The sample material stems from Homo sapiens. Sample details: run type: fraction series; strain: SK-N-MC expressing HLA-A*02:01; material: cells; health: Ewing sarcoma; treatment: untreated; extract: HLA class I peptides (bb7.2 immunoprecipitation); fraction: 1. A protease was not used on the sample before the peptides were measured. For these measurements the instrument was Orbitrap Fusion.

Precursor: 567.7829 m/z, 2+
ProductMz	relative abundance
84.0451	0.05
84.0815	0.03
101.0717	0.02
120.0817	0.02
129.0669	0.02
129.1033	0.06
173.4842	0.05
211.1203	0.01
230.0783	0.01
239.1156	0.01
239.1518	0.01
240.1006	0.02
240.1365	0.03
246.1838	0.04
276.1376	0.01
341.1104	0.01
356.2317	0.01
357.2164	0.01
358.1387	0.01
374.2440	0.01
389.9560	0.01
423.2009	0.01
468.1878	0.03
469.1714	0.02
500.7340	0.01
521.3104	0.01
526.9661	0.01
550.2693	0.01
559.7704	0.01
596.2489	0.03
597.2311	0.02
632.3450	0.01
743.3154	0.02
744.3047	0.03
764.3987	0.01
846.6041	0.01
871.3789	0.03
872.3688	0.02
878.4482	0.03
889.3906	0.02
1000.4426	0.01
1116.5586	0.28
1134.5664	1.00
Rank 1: QQNDQFQKV
Probability: 0.99
Could also be: none
Modifications: none; Formula: C48H75N15O17; Precursor error: +4.1 ppm; Bond coverage: 5 of 8; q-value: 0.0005; Organism: Homo sapiens
Peak identities: [(84.0451, "Q-NH3 immonium"), (84.0815, "K-NH3 immonium"), (101.0717, "a1"), (120.0817, "F immonium"), (239.1156, "b2-H2O"), (240.1006, "b2-NH3"), (246.1838, "y2"), (356.2317, "y3-H2O"), (357.2164, "y3-NH3"), (358.1387, "internal QND"), (374.2440, "y3"), (468.1878, "b4-H2O"), (469.1714, "b4-NH3"), (500.7340, "b8-NH3++"), (521.3104, "y4"), (596.2489, "b5-H2O"), (597.2311, "b5-NH3"), (632.3450, "y5-NH3"), (743.3154, "b6-H2O"), (744.3047, "b6-NH3"), (764.3987, "y6"), (871.3789, "b7-H2O"), (872.3688, "b7-NH3"), (878.4482, "y7"), (889.3906, "b7"), (1134.5664, "precursor")]